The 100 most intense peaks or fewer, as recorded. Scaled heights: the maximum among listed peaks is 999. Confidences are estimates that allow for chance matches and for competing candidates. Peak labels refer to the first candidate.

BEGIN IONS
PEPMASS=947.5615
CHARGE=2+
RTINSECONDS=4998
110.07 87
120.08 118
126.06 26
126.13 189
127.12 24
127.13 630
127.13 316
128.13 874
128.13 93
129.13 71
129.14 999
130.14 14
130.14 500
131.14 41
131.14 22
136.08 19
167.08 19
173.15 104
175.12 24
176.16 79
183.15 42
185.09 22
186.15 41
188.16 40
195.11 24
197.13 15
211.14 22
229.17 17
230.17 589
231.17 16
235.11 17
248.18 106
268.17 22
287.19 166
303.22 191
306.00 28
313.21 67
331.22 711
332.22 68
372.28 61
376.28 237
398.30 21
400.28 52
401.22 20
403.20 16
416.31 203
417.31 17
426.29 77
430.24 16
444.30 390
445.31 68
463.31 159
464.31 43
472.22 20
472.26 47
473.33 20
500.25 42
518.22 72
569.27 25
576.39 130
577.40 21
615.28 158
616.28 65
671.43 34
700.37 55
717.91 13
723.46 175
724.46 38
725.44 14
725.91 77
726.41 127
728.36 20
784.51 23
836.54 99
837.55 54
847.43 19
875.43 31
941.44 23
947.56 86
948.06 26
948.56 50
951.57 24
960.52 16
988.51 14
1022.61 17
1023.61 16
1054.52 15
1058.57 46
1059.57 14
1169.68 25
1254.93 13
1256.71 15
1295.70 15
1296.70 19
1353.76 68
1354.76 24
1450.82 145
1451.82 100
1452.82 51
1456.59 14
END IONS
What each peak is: 120.08 [imm(F)], 126.13 [reporter], 127.12 [reporter], 127.13 [reporter], 127.13 [reporter], 128.13 [reporter], 128.13 [reporter], 129.13 [reporter], 129.14 [reporter], 130.14 [reporter], 130.14 [reporter], 131.14 [reporter], 131.14 [reporter], 167.08 [int PS-18], 183.15 [int IP-28], 185.09 [int PS], 195.11 [int PP], 211.14 [int IP], 230.17 [cleaved tag], 231.17 [cleaved tag 13C], 235.11 [int SF], 303.22 [a(1)], 331.22 [b(1)], 332.22 [b(1) 13C], 376.28 [y(1)], 403.20 [int PSFA], 416.31 [a(2)], 417.31 [a(2) 13C], 426.29 [b(2)-18], 444.30 [b(2)], 445.31 [b(2) 13C], 463.31 [y(2)], 464.31 [y(2) 13C], 500.25 [int PPSFA], 518.22 [int PSFAD], 576.39 [y(3)], 577.40 [y(3) 13C], 615.28 [int PPSFAD], 616.28 [int PPSFAD 13C], 723.46 [y(4)], 724.46 [y(4) 13C], 725.44 [b(5)], 725.91 [y(11)^2], 726.41 [y(11)^2 13C], 836.54 [y(5)], 837.55 [y(5) 13C], 947.56 [precursor^2], 948.06 [precursor^2 13C], 948.56 [precursor^2 13C2], 951.57 [y(6)], 1022.61 [y(7)], 1023.61 [y(7) 13C], 1058.57 [b(8)], 1059.57 [b(8) 13C], 1169.68 [y(8)], 1256.71 [y(9)], 1353.76 [y(10)], 1354.76 [y(10) 13C], 1450.82 [y(11)], 1451.82 [y(11) 13C], 1452.82 [y(11) 13C2]
Proposed sequence: (+229.16)-TIPPSFADIFLSK(+229.16) - 99%
Elemental formula: C85[13C]8H146N16[15N]2O23; Theoretical neutral mass: 1893.1017 Da; Error: +3.5 ppm; Bond coverage: 12 of 12; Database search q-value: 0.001; Residues whose order the peaks leave open: none

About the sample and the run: Origin (species): Mus musculus. Left ventricles homogenized and sonicated, trypsin digested, TMT 10-plex labelled, high-pH reversed-phase fractionated; nanoLC on Easy-nLC, 120 min gradient, Q-Exactive HF DDA top 15. Sample conditions: strain: C57BL/6J; material: heart left ventricle. Protease used: trypsin. Fragmentation was carried out by HCD.